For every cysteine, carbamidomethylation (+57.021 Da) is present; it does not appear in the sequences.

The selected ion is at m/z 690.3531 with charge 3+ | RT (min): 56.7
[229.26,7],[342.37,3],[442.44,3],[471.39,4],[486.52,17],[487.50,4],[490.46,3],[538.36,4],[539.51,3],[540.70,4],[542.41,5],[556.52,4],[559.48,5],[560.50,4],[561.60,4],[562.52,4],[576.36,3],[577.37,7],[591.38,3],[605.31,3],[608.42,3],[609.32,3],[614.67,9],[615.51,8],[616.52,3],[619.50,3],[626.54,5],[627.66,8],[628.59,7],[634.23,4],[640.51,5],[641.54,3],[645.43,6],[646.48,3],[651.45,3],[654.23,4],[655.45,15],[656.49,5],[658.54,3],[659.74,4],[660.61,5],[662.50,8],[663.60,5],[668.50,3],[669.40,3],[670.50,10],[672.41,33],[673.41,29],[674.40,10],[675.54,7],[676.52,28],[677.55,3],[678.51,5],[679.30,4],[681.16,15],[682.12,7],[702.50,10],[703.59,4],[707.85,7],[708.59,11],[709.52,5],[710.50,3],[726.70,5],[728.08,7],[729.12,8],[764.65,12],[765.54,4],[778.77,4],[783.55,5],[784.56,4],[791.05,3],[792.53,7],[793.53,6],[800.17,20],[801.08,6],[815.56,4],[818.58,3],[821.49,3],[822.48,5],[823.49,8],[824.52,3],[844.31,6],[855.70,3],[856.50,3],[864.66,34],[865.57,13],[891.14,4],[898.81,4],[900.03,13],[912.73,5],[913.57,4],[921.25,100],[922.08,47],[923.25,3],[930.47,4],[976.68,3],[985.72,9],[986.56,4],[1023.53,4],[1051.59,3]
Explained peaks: {"b2": 229.26, "b3": 342.37, "b4": 471.39, "y4": 486.52, "y4 isotope": 487.50, "b5": 542.41, "b6": 655.45, "b6 isotope": 656.49, "y6": 702.50, "y6 isotope": 703.59, "y13++": 764.65, "y14++": 800.17, "y7": 815.56, "b7": 818.58, "y15++": 864.66, "y16++": 921.25, "y17++": 985.72}
Candidate: VEIEALYEGIDLSEPLTR and a sodium ion in place of a proton (+21.982 Da), position not fixed by the fragments [0.90]

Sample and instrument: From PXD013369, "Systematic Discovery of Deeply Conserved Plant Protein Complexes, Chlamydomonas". Biological source: Chlamydomonas reinhardtii. The enzyme used for digestion was trypsin. Which fragmentation method? CID. Fragments were measured at unit resolution, so match them within 0.5 m/z.